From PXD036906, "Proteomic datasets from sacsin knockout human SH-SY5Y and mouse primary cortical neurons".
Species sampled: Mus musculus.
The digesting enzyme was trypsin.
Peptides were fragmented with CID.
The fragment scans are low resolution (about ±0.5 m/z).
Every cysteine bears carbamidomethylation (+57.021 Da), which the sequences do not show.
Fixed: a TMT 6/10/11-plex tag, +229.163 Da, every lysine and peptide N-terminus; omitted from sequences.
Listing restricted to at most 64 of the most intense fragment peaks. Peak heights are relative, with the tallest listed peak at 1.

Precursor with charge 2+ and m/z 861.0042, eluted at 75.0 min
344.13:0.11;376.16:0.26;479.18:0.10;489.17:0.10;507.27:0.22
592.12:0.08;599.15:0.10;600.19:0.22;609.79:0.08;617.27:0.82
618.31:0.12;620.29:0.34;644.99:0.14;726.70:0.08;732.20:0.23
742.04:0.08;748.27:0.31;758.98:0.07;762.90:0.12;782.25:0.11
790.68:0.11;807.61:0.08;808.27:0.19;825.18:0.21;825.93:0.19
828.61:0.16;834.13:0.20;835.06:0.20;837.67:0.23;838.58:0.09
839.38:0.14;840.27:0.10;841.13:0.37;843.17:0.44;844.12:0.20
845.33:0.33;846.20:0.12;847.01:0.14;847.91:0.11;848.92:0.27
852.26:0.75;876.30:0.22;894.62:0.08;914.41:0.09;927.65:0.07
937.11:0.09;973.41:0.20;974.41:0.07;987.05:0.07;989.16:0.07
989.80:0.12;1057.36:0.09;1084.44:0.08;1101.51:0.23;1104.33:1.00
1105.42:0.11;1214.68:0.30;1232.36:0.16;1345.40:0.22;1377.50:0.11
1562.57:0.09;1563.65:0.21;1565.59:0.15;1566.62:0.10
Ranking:
#1 NYLQQLDQLK, very high, 99%
Formula: C72[13C]8H131N17[15N]2O22
Theoretical neutral mass: 1719.9925 Da
Mass error: +0.8 ppm
Bond coverage: 9 of 9
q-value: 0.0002
Protein: Golgb1 protein (Golgb1, B2RWW2)
Protein positions: 1825-1834
Taxon: Mus musculus
Stretches of unproven order: none
Annotated peaks: 344.13 = b1+; 376.16 = y1+; 479.18 = a2+; 489.17 = y2+ or b2-H2O+; 507.27 = b2+; 592.12 = a3+; 600.19 = y3-NH3+; 617.27 = y3+; 618.31 = y3+ isotope; 620.29 = b3+; 732.20 = y4+; 748.27 = b4+; 845.33 = y5+; 846.20 = y5+ isotope; 852.26 = parent-H2O++; 876.30 = b5+; 973.41 = y6+; 974.41 = y6+ isotope; 1084.44 = y7-NH3+; 1101.51 = y7+; 1104.33 = b7+; 1105.42 = b7+ isotope; 1214.68 = y8+; 1232.36 = b8+; 1345.40 = b9+; 1377.50 = y9+